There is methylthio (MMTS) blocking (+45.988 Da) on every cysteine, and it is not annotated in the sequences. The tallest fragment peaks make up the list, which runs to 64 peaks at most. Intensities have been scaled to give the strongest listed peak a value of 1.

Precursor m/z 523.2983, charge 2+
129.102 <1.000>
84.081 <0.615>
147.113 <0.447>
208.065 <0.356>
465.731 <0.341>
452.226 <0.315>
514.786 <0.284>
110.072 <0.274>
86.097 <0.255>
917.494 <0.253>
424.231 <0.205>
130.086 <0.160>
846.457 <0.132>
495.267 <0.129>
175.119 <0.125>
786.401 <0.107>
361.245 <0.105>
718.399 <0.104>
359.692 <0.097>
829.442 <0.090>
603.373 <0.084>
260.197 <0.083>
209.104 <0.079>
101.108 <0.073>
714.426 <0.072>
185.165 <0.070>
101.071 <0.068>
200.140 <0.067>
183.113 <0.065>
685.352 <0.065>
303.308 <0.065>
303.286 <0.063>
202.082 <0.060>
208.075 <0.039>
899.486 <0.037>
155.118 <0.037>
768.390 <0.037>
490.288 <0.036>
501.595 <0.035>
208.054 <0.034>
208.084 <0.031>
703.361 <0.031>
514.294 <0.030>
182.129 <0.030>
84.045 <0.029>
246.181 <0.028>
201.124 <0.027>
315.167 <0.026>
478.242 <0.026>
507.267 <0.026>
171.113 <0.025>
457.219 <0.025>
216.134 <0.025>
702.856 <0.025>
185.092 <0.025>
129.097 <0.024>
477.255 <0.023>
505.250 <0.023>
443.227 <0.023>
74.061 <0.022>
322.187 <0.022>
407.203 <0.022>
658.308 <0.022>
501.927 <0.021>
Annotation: 147.113 -> y1, 260.197 -> y2, 361.245 -> y3, 490.288 -> y4, 603.373 -> y5, 718.399 -> y6, 846.457 -> y7, 917.494 -> y8, 200.140 -> b2, 443.227 -> b4, 685.352 -> b6, 786.401 -> b7, 899.486 -> b8, 129.102 -> y1-18, 130.086 -> y1-17, 182.129 -> b2-18, 183.113 -> b2-17, 768.390 -> b7-18, 101.108 -> a1, 514.294 -> parent-18^2, 514.786 -> parent-17^2, 74.061 -> imm(T), 84.045 -> imm(E-18), 84.081 -> imm(K-17), 86.097 -> imm(L/I), 101.071 -> imm(Q)
Call: KAQDIETLK
Certainty: confident
Runners-up: none
Modified residues: none
Molecular formula: C45H80N12O16
Calculated monoisotopic mass: 1044.5815 Da
Explained intensity: 59%
Backbone bonds with an ion: 8 of 8
Protein: Transcription elongation factor SPT6 (Supt6h, Q62383)
Protein positions: 829-837
Neutral mass: 1044.582 Da
Order not shown by the fragments: none

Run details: This one is from Mus musculus. For digestion, trypsin was used. The method of fragmentation was HCD.